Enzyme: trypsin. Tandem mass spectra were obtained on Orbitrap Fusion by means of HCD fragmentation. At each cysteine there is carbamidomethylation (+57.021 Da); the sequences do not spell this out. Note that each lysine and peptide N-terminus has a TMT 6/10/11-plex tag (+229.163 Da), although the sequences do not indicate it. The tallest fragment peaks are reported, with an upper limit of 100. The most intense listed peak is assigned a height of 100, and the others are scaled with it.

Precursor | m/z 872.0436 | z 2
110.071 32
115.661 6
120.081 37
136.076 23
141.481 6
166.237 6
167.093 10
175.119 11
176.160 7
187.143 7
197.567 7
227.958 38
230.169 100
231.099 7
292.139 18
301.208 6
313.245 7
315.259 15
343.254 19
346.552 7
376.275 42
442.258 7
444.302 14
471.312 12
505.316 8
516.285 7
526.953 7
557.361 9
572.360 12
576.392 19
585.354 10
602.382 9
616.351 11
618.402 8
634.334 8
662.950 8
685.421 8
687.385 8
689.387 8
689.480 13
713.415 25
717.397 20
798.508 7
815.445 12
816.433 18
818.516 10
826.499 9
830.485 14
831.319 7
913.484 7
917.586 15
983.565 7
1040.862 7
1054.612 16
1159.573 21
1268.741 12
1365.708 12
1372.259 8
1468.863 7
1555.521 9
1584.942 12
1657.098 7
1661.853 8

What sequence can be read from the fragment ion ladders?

Precursor at m/z 872.0436 and 2+, hence neutral mass 1742.073 Da.

Stepping through the y ions from the C-terminus, beginning from water plus a proton (19.018):
y1 376.275: +357.257 = K(+229.16)
y3 576.392: +200.117 = perhaps L/I + S, or T + V (order unknown)
y4 689.480: +113.088 = L/I
y5 818.516: +129.036 = E
y6 917.586: +99.070 = V
MH+ minus the last y ion: 825.49 = a gap of unknown composition

b ladder from the N-terminus, baseline proton = 1.007:
b1 343.254: +342.247 = L/I with the terminal +229.16
b2 471.312: +128.058 = Q
b3 585.354: +114.042 = N
b4 713.415: +128.061 = Q
b5 826.499: +113.084 = L/I
b7 1054.612: +228.113 = perhaps D + L/I, or E + V, or M + P (order unknown)
b9 1268.741: +214.129 = perhaps L/I + T (order unknown)
From the last b ion to the whole peptide (MH+ - H2O): 456.33 = perhaps K(+229.16) + V (order unknown)

The complement of y 576.392 lies 101.05 from b 1268.741: T
The complement of y 376.275 lies 99.07 from b 1268.741: V

Record: peptide LQNQIVELTVK, matched; mass 1742.071 Da, calculated. The masses do not tell L from I, so that choice is not read from the ladders.

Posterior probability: 99%
Peaks accounted for: cleaved tag (230.169), a1 (315.259), b1 (343.254), y1 (376.275), b2 (471.312), a3 (557.361), y3 (576.392), b3 (585.354), a4 (685.421), y4 (689.480), b4 (713.415), a5 (798.508), y5 (818.516), b5 (826.499), y6 (917.586), b7 (1054.612), b9 (1268.741)